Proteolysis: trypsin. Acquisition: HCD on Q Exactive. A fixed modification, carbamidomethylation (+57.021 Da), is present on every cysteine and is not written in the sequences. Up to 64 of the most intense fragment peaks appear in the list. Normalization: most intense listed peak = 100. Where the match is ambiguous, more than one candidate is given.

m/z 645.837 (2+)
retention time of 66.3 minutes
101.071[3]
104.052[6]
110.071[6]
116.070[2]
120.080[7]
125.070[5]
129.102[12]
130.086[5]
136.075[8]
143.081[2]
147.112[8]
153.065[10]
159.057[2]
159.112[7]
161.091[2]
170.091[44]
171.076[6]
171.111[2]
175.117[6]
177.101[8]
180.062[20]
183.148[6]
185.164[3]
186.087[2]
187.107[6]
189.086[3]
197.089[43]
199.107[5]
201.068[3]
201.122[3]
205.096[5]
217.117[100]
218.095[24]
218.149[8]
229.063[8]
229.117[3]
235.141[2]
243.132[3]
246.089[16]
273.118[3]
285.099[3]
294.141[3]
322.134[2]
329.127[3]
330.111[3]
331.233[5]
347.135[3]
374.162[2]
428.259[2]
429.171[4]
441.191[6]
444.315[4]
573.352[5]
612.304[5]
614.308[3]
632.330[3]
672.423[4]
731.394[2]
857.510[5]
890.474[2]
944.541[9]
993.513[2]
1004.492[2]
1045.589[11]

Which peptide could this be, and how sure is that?
#1 NMTSGQVELLAK, probability 99%

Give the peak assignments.
y1 = 147.11, y2 = 218.15, y3 = 331.23, y4 = 444.32, y5 = 573.35, y6 = 672.42, y8 = 857.51, y9 = 944.54, y10 = 1045.59, b2 = 246.09, b3 = 347.14, y1-H2O = 129.10, y1-NH3 = 130.09, y2-NH3 = 201.12, b2-NH3 = 229.06, b3-H2O = 329.13, b3-NH3 = 330.11, a2 = 218.10, int(SGQ) = 273.12, int(TSGQ) = 374.16, Imm-Q = 101.07, Imm-M = 104.05

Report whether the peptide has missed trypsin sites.
Zero missed sites.

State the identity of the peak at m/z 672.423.
Ion: y6. m/z: 672.423. Corresponds to the last 6 residues (VELLAK), charge 1+.

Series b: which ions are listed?
b2 and b3.